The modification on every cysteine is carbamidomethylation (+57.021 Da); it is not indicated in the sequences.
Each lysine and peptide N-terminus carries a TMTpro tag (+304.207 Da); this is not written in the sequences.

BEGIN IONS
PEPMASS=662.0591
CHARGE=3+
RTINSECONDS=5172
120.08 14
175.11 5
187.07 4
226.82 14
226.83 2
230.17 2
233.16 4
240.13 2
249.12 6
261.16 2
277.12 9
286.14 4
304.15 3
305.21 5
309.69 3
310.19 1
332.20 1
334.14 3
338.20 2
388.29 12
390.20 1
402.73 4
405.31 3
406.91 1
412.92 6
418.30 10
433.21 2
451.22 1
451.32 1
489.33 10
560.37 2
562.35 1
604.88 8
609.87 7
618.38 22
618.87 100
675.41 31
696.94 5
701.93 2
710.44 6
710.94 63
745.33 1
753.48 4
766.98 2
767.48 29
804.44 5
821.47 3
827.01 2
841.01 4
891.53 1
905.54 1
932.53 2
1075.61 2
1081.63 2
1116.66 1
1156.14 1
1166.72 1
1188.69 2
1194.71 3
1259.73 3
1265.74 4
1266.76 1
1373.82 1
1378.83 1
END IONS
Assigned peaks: 120.08 imm(F) | 175.11 y2+ | 187.07 internal-EG | 233.16 internal-LF-CO | 249.12 internal-FE-CO | 261.16 internal-LF | 277.12 internal-FE | 286.14 y3-H2O+ | 304.15 y3+ | 305.21 cleaved tag | 332.20 internal-ALF | 334.14 internal-FEG | 390.20 internal-LFE | 418.30 b1+ | 433.21 y4-H2O+ | 451.22 y4+ | 489.33 b2+ | 562.35 internal-EK | 609.87 b6-H2O++ | 618.38 b3+ | 618.87 b6++ | 675.41 b7++ | 701.93 b8-H2O++ | 710.94 b8++ | 767.48 b9++ | 804.44 b5+ | 841.01 b10++ | 905.54 b11++
Putative peptide: LAEGEKIALFEGV
Confidence in the match: very strong
PTMs: only the fixed ones
Theoretical neutral mass: 1983.1538 Da
Mass error: +0.9 ppm
Share of listed intensity explained: 76%
Bonds covered: 10 of 12
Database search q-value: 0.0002
Protein match: Large ribosomal subunit protein uL23 (rplW, Q6MJ16)
Taxon: Bdellovibrio bacteriovorus
Measured neutral mass: 1983.155 Da
Order not fixed by the main ion series: G4-E5, G12-V13

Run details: Organism: Bdellovibrio bacteriovorus HD100. Sample conditions: strain: HD100 and K-12 MG1655; material: cell pellet; genotype: wild type; medium: Ca/HEPES buffer. Digest: trypsin. MS/MS acquired on Orbitrap Fusion Lumos.